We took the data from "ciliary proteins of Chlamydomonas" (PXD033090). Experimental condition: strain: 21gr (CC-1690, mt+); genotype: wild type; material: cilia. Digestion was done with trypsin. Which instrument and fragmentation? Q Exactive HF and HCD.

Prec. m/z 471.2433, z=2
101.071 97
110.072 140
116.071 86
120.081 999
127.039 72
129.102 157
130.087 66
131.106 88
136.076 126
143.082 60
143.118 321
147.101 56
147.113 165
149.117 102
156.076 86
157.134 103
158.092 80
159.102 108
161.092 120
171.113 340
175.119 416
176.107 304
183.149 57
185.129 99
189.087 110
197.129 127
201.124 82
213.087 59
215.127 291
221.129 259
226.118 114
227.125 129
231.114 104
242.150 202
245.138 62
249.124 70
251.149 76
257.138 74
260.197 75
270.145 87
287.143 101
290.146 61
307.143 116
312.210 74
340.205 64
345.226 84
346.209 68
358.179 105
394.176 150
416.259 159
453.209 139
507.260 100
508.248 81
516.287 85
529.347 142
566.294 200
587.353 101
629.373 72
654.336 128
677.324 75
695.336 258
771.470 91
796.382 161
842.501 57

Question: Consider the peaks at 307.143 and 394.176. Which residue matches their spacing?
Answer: The peaks are 87.033 apart, matching serine (S) with residue mass 87.032.

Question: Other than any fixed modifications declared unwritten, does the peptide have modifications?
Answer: Yes. Modification(s): carbamidomethylation on C7.

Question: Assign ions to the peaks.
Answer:
y1 +K: 147.11
y2 +C(cam): 307.14
y3 +S: 394.18
y4 +L: 507.26
b2 +TS: 189.09
y1-H2O: 129.10
y1-NH3: 130.09
b3-H2O: 270.15
a2: 161.09
immonium F: 120.08

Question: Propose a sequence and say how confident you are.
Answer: TSVFLSC(cam)K
Assignment confidence: 99%